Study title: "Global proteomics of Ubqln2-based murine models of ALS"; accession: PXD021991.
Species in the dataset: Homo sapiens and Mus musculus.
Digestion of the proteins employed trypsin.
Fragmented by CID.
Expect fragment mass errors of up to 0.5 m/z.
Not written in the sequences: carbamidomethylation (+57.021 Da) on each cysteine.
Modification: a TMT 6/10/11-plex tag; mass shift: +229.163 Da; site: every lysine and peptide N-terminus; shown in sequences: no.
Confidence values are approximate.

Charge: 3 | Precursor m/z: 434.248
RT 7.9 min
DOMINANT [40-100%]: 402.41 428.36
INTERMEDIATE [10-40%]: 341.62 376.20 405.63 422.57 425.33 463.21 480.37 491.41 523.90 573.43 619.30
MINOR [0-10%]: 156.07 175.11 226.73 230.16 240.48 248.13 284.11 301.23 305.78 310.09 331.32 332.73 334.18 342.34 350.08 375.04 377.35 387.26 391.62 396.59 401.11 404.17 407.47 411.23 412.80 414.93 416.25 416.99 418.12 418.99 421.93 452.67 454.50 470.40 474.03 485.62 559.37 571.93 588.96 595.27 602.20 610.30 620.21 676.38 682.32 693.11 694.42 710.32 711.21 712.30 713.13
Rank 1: LHSDQDK
Match confidence: 0.90
Modified residues: only the fixed ones
Calculated mass: 1299.7189 Da
Matched intensity: 49%
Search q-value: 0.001
Neutral mass: 1299.722 Da
Peak assignments: 341.62: b4++ | 376.20: y1+ | 377.35: y1+ iso1 | 402.41: y5-H2O++ | 405.63: b5++ | 428.36: parent-H2O+++ | 463.21: b6++ | 491.41: y2+ | 619.30: y3+ | 620.21: y3+ iso1 | 682.32: b4+